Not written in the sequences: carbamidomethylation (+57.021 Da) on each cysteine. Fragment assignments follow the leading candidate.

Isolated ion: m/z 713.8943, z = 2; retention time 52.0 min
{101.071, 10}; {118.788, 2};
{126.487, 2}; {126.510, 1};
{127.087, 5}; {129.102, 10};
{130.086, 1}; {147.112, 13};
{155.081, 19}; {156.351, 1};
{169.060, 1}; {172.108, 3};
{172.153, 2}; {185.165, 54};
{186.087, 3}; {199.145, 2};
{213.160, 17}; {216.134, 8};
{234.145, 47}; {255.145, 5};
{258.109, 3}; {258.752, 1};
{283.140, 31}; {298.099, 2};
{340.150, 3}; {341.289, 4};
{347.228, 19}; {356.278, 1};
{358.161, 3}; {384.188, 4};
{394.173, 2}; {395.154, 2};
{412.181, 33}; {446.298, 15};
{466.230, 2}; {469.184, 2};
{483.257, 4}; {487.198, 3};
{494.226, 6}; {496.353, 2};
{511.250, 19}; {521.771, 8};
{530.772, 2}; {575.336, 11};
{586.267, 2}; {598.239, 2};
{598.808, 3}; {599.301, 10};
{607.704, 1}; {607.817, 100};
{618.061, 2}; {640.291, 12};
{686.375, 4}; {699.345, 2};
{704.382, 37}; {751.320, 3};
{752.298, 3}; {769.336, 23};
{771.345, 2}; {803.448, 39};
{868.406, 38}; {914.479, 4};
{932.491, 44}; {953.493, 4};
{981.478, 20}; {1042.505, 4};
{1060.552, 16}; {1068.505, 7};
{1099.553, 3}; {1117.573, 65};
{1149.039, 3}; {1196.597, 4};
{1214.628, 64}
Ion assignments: 101.071 imm Q, 127.087 int(PG-CO), 129.102 y1-H2O, 130.086 y1-NH3, 147.112 y1, 155.081 int(PG), 185.165 a2, 186.087 int(GQ), 213.160 b2, 216.134 y2-H2O, 234.145 y2, 258.109 int(QE), 283.140 int(PGQ), 340.150 int(EVE-H2O), 347.228 y3, 358.161 int(EVE), 412.181 int(PGQE), 446.298 y4, 511.250 int(PGQEV), 521.771 y9-H2O^2, 575.336 y5, 598.808 y11-H2O^2, 599.301 y11-NH3^2, 607.817 y11^2, 640.291 int(PGQEVE), 686.375 y6-H2O, 704.382 y6, 803.448 y7, 914.479 y8-H2O, 932.491 y8, 1060.552 y9, 1099.553 y10-H2O, 1117.573 y10, 1214.628 y11
Ranking:
1. LVPGQEVEEVISK [99%]
Elemental formula: C63H107N15O22
Theoretical neutral mass: 1425.7715 Da
Error: +1.8 ppm
Cleavages seen: 11 of 12
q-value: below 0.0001
Order taken from the database: L1-V2

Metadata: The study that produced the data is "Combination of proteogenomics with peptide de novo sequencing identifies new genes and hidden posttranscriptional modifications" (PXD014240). The sample is from Sordaria macrospora. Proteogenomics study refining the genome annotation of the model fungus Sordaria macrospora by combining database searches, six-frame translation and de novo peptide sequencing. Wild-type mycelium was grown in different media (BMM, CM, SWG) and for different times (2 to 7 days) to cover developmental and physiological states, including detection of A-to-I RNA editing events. Experimental condition: strain: R19027 (wild type); genotype: wild type; genome: PRJNA391581; material: mycelium; time: 7 days; medium: BMM liquid medium; method: trypsin digestion, pH 8. Enzymatic digestion was performed using trypsin.